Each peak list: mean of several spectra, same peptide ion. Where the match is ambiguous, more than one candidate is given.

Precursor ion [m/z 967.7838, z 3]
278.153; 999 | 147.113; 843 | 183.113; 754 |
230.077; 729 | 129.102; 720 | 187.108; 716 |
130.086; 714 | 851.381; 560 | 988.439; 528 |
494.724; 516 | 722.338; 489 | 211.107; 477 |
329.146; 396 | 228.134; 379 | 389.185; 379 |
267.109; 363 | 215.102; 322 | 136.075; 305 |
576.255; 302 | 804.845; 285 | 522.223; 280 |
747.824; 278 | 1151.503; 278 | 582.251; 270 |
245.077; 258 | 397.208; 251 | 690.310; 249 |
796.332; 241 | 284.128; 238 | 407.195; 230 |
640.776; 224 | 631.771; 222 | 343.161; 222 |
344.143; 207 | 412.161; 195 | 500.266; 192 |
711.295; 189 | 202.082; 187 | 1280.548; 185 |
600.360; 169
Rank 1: M(ox)FKNWGLMRLNDVEYHESIDEMK [0.50]; else MFKNWGLM(ox)RLNDVEYHESIDEMK [0.40]; else MFKNW(ox)GLMRLNDVEYHESIDEMK [0.05]
Peak labels for the leading candidate:
- 278.153: y2
- 147.113: y1
- 230.077: ND internal
- 129.102: y1-H2O
- 187.108: DV-CO internal
- 130.086: y1-NH3
- 851.381: y7
- 988.439: y8
- 494.724: y8++
- 722.338: y6
- 329.146: NDV internal
- 228.134: LN internal
- 389.185: y3-H2O
- 267.109: HE internal
- 215.102: DV internal
- 136.075: Imm-Y
- 576.255: y9++
- 804.845: y13++
- 522.223: y4
- 747.824: y12++
- 1151.503: y9
- 245.077: DE internal
- 690.310: y11++
- 796.332: y13-NH3++
- 407.195: y3
- 640.776: y10++
- 631.771: y10-H2O++
- 343.161: LND internal
- 344.143: DVE internal
- 202.082: ND-CO internal
- 1280.548: y10

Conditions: Species sampled: Escherichia coli. Fragmentation: HCD.